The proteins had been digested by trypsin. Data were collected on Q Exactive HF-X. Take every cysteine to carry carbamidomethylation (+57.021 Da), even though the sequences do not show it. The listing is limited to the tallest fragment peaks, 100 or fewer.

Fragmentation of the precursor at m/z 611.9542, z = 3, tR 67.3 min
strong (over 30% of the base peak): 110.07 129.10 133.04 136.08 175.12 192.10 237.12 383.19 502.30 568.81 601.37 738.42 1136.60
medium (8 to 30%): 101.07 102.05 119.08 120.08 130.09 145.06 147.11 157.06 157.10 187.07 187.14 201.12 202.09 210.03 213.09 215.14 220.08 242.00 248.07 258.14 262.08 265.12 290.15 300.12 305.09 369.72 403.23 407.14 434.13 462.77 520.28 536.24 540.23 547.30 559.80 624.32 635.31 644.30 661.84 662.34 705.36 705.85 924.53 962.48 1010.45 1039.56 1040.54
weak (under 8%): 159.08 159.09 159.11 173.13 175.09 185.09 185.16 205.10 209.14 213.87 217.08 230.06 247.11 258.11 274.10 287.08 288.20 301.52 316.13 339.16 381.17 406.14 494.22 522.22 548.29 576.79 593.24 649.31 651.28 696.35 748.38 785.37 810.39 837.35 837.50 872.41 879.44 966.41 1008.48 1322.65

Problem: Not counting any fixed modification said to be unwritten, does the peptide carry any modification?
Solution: No.

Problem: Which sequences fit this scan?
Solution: YTCSGEPDSVHVVIDR, 99%

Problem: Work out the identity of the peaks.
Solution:
102.05 E immonium
110.07 H immonium
133.04 C(cam) immonium
136.08 Y immonium
145.06 internal-SG
159.08 internal-GE-28
175.12 y1
185.09 internal-PD-28
187.07 internal-GE
213.09 internal-PD
220.08 internal-CS-28
230.06 internal-CS-18
237.12 a2
247.11 b2-18
248.07 internal-CS
262.08 internal-TC
265.12 b2
274.10 internal-SGE
287.08 internal-CSG-18
290.15 y2
300.12 internal-PDS
305.09 internal-CSG
369.72 y6^2+
403.23 y3
406.14 internal-TCSG
407.14 b3-18
434.13 internal-CSGE
462.77 y8^2+
502.30 y4
520.28 y9^2+
536.24 internal-PDSVH
559.80 y10-18^2+
568.81 y10^2+
601.37 y5
624.32 y11-18^2+
635.31 internal-PDSVHV
661.84 y12^2+
662.34 y12^2+ M+1
696.35 y13-18^2+
705.36 y13^2+
738.42 y6
785.37 y14^2+
837.50 y7
924.53 y8
1039.56 y9
1136.60 y10

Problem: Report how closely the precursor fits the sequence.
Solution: Theory gives m/z 611.9527; the error is then +2.4 ppm.

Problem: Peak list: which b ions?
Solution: b2.

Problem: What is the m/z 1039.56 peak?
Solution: The identity of the m/z 1039.56 peak is y9: the last 9 residues (DSVHVVIDR), charge 1+.

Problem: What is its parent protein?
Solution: Glutamine amidotransferase-like class 1 domain-containing protein 1 (DPMN_014500, A0A9D4NB19, Dreissena polymorpha), residues 188 to 203.